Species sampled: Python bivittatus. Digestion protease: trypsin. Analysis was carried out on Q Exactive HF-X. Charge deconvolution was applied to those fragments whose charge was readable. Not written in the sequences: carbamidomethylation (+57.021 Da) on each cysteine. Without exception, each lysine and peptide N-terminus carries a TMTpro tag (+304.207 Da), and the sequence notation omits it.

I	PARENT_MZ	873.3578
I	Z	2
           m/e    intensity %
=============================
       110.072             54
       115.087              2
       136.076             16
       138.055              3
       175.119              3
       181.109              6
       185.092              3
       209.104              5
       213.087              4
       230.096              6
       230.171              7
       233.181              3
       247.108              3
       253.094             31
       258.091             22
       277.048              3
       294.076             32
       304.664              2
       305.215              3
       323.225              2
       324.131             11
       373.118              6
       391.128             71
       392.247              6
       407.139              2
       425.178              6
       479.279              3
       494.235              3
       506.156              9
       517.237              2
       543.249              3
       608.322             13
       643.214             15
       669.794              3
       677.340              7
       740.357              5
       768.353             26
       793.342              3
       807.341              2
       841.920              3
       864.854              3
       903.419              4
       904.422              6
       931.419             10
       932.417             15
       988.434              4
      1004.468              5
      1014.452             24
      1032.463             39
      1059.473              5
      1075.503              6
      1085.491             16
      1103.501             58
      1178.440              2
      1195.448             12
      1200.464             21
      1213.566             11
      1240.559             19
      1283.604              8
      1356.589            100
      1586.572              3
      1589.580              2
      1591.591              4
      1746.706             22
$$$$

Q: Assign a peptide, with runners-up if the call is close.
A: SSECYTAHDPCD [0.99]

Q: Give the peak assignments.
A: 294.076 = y2 +CD | 391.128 = y3 +P | 506.156 = y4 +D | 643.214 = y5 +H | 392.247 = b1 +S | 479.279 = b2 +S | 608.322 = b3 +E | 768.353 = b4 +C | 931.419 = b5 +Y | 1032.463 = b6 +T | 1103.501 = b7 +A | 1240.559 = b8 +H | 373.118 = y3-H2O | 1014.452 = b6-H2O | 1085.491 = b7-H2O | 740.357 = a4 | 903.419 = a5 | 1004.468 = a6 | 1075.503 = a7 | 181.109 = AH-CO internal | 185.092 = DP-CO internal | 209.104 = AH internal | 213.087 = DP internal | 230.096 = PC-CO internal | 253.094 = HD internal | 258.091 = PC internal | 324.131 = AHD internal | 425.178 = TAHD internal | 110.072 = imm. H | 136.076 = imm. Y | 305.215 = tag ion

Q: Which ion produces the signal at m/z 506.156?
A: Identity of m/z 506.156: y4 - the last 4 residues (DPCD), charge 1+.

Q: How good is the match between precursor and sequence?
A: The expected m/z is 873.3569, making the error +1.0 ppm.

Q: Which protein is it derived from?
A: Titin (TTN, A0A9F5I8Y1), residues 21723 to 21734.